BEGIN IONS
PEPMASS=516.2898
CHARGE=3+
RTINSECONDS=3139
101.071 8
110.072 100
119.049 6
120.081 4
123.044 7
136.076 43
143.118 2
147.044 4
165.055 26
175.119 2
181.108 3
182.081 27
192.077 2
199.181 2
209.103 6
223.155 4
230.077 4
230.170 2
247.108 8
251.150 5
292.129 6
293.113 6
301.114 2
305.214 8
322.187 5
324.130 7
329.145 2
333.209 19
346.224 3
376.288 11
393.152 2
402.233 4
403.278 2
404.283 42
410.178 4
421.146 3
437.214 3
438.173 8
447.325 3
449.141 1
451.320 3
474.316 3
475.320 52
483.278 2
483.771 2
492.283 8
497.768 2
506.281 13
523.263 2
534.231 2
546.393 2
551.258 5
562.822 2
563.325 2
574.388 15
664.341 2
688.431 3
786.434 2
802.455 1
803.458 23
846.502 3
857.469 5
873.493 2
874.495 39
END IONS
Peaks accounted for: {"110.072": "H immonium", "475.320": "b2", "136.076": "Y immonium", "404.283": "b1", "874.495": "b6", "182.081": "y1", "803.458": "b5", "574.388": "b3", "506.281": "b7++", "376.288": "a1", "438.173": "int NDAH", "101.071": "Q immonium", "305.214": "whole tag", "324.130": "int DAH", "209.103": "int AH", "293.113": "y2-NH3", "292.129": "y2-H2O", "251.150": "int HL", "322.187": "int AHL", "857.469": "b6-NH3", "223.155": "int HL-CO", "230.077": "int ND", "688.431": "b4", "181.108": "int AH-CO", "447.325": "a2", "437.214": "int DAHL", "846.502": "a6", "497.768": "b7-NH3++", "546.393": "a3", "329.145": "int VND", "786.434": "b5-NH3", "563.325": "b8++ isotope", "562.822": "b8++", "301.114": "int NDA"}
Putative peptide: [TMTpro]-VAVNDAHLLQY (prob. 0.99)
PTMs: a TMTpro tag on the N-terminus | Formula: C64[13C]7H112N16[15N]2O20 | Calculated mass: 1545.8476 Da | Precursor mass error: -0.0 ppm | Bond coverage: 9 of 10 | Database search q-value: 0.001 | Protein match: Galectin-3 (LGALS3, P17931) | Position in protein: 211-221 | Cleavage: one end was not made by the enzyme

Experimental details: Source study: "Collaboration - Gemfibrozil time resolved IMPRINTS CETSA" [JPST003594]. The analysed material came from Homo sapiens. The sample: strain: PC3; fraction: 8. Digested with trypsin. Fragmentation: HCD; instrument: Q Exactive.